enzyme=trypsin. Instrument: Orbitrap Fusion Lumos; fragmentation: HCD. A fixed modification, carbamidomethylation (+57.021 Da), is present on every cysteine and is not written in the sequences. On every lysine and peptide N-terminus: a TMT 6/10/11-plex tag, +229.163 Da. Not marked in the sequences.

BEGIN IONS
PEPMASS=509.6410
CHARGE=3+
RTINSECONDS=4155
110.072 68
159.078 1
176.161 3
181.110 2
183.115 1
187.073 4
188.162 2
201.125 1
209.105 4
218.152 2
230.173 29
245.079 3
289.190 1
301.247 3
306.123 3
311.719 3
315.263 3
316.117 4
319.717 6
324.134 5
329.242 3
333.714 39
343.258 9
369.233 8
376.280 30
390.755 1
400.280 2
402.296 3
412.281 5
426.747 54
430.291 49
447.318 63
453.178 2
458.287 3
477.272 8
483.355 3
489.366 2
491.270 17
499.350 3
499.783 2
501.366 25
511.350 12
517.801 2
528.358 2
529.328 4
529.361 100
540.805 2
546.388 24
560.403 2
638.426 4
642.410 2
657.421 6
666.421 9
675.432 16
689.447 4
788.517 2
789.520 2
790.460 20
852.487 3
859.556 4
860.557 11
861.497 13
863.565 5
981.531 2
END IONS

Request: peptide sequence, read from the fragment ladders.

The precursor at m/z 509.6410, charge 3+, has a neutral mass of 1525.901 Da.

In the y series, reading runs from the C-terminus and begins at water plus a proton (19.018):
y1 376.280: +357.262 = K(+229.16)
y2 447.318: +71.038 = A
y3 546.388: +99.070 = V
y4 675.432: +129.044 = E
y5 790.460: +115.028 = D
y6 861.497: +71.037 = A
MH+ exceeds the last y ion by 665.41, corresponding to a stretch of undetermined residues

The b ladder begins at 1.007 (a proton) and is read from the N-terminus:
b1 343.258: +342.251 = L/I with the terminal +229.16
b2 430.291: +87.033 = S
b3 529.361: +99.070 = V
b4 666.421: +137.060 = H
b(n) 852.487: +186.066 = maybe W, or A + D, or E + G; order not shown
b(n) 981.531: +129.044 = E
Last b -> MH+ - H2O (whole peptide): 527.37 = a stretch of undetermined residues

Answer: the peptide is LSVHADEVAK, with calculated mass 1525.887 Da. Telling L from I takes more than these masses.

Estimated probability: 99%
What each peak is: immonium H (110.072) | int(AD-CO) (159.078) | int(HA-CO) (181.110) | int(AD) (187.073) | int(HA) (209.105) | whole tag (230.173) | int(DE) (245.079) | a1 (315.263) | int(ADE) (316.117) | int(HAD) (324.134) | b4++ (333.714) | b1 (343.258) | b5++ (369.233) | y1 (376.280) | a2 (402.296) | b2-H2O (412.281) | b6++ (426.747) | b2 (430.291) | y2 (447.318) | int(HADE) (453.178) | b7++ (491.270) | y7++ (499.783) | a3 (501.366) | b3-H2O (511.350) | b3 (529.361) | b8++ (540.805) | y3 (546.388) | a4 (638.426) | y4-H2O (657.421) | b4 (666.421) | y4 (675.432) | y5 (790.460) | b6 (852.487) | y6 (861.497) | b7 (981.531)